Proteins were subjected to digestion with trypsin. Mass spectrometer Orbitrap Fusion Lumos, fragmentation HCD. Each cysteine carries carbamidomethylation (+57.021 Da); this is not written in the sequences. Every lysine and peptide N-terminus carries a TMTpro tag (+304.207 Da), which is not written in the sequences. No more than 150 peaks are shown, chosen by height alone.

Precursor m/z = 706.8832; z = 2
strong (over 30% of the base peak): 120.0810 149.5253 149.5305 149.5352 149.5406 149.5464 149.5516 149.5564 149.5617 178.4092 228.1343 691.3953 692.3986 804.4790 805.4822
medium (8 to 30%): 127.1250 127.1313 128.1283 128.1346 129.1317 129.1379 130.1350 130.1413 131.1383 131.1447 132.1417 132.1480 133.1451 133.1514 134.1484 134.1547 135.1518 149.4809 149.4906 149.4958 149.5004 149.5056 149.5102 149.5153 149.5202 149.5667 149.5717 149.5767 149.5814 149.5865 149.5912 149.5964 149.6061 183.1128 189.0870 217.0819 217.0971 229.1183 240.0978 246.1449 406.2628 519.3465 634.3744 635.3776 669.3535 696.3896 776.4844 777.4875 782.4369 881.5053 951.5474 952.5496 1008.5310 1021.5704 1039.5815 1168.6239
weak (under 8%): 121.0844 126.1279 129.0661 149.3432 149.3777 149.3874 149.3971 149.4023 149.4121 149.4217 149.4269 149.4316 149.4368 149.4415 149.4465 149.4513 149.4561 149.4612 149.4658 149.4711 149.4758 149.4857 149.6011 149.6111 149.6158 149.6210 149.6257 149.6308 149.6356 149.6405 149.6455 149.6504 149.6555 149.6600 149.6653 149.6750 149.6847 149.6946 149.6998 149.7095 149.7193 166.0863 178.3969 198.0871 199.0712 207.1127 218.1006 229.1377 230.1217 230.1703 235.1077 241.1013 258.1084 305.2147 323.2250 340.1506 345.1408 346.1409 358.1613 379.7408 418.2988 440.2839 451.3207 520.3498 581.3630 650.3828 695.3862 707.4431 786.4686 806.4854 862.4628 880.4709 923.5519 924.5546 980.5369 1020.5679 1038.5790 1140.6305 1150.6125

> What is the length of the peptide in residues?
Residues: 10.

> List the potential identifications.
  TLDGIFSEQV (firm)

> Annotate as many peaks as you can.
immonium F 120.0810
immonium F iso1 121.0844
reporter 126.1279
reporter 127.1250
reporter 127.1313
reporter 128.1283
reporter 128.1346
reporter 129.1317
reporter 129.1379
reporter 130.1350
reporter 130.1413
reporter 131.1383
reporter 131.1447
reporter 132.1417
reporter 132.1480
reporter 133.1451
reporter 133.1514
reporter 134.1484
reporter 134.1547
reporter 135.1518
y2-H2O 228.1343
y2-NH3 229.1183
y2-H2O iso1 229.1377
y2-NH3 iso1 230.1217
y2 246.1449
tag ion 305.2147
y3-NH3 358.1613
b1 406.2628
b2 519.3465
b2 iso1 520.3498
b3 634.3744
b3 iso1 635.3776
b4 691.3953
b4 iso1 692.3986
a5 776.4844
a5 iso1 777.4875
b5-H2O 786.4686
b5 804.4790
b5 iso1 805.4822
b5 iso2 806.4854
a6 923.5519
a6 iso1 924.5546
b6 951.5474
b7-H2O 1020.5679
b7 1038.5790